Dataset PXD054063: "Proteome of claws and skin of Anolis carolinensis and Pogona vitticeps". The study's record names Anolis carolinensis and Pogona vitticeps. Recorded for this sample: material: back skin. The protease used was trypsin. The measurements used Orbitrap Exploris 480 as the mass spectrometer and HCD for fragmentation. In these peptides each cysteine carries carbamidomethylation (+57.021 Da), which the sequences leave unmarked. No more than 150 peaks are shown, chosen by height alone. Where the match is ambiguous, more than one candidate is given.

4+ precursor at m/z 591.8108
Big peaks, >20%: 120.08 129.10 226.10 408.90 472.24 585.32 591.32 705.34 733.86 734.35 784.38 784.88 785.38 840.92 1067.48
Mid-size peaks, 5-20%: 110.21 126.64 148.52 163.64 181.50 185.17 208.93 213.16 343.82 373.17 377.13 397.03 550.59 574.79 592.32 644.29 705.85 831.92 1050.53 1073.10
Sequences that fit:
1. SGDLVIVLTGWRPGSGFTNTMR	high, 90%
Modified residues: none
Chemical formula: C104H166N30O31S
Precursor mass error: +3.6 ppm
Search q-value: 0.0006
Source protein: Pyruvate kinase (PKM, A0ABM5EXZ5)
Order taken from the database: S1-L4, W11-R12, P13-R22
Fragment annotation: 120.08 [imm(F)], 185.17 [LV-CO internal], 213.16 [LV internal], 373.17 [b4+], 472.24 [b5+], 585.32 [b6+], 705.34 [y12++], 705.85 [y12++ isotope], 733.86 [y13++], 734.35 [y13++ isotope], 784.38 [y14++], 784.88 [y14++ isotope], 785.38 [y14++ 2nd isotope], 831.92 [y15-H2O++], 840.92 [y15++], 1067.48 [y10+]